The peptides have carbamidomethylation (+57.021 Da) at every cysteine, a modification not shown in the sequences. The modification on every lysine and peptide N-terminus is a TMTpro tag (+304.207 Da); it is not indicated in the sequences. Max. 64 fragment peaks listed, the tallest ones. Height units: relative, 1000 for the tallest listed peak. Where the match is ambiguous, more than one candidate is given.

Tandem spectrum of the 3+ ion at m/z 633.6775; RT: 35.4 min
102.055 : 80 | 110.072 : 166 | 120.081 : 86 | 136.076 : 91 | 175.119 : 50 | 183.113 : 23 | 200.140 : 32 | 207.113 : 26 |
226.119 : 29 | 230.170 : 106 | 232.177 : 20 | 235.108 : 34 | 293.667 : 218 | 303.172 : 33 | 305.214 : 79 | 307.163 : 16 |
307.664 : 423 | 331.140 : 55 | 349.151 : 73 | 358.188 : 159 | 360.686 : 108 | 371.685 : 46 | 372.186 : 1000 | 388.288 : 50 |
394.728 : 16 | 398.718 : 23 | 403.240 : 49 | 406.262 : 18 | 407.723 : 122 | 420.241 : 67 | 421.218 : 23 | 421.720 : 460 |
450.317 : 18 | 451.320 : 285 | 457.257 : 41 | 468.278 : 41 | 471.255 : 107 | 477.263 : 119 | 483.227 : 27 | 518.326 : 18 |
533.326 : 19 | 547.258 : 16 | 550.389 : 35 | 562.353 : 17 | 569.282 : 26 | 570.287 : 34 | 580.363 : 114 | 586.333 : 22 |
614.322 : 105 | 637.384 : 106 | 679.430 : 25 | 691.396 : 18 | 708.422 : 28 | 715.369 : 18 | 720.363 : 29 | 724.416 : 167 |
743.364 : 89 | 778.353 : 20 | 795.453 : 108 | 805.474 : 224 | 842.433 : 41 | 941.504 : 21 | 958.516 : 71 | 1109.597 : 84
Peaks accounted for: 451.320 [y1], 580.363 [y2], 637.384 [y3], 724.416 [y4], 795.453 [y5], 958.516 [y6], 420.241 [b1], 477.263 [b2], 614.322 [b3], 307.664 [b3++], 743.364 [b4], 372.186 [b4++], 842.433 [b5], 421.720 [b5++], 941.504 [b6], 471.255 [b6++], 562.353 [y2-H2O], 715.369 [a4], 207.113 [int YA-CO], 235.108 [int YA], 102.055 [immonium E], 110.072 [immonium H], 136.076 [immonium Y], 305.214 [intact tag]
Call: DGHEVVYASGEK (prob. 0.99)
Mods: only the fixed ones | Molecular formula: C71[13C]14H133N17[15N]4O27 | Theoretical neutral mass: 1898.0031 Da | Cleavages seen: 11 of 11 | Species: Arabidopsis thaliana | Order taken from the database: none

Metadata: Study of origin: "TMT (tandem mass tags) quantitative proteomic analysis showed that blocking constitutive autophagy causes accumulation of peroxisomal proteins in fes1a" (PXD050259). The sample derives from Arabidopsis thaliana. Recorded for this sample: material: seedlings; medium: MS solid medium. Digested with trypsin. Note that the data were acquired on Q Exactive HF with HCD fragmentation.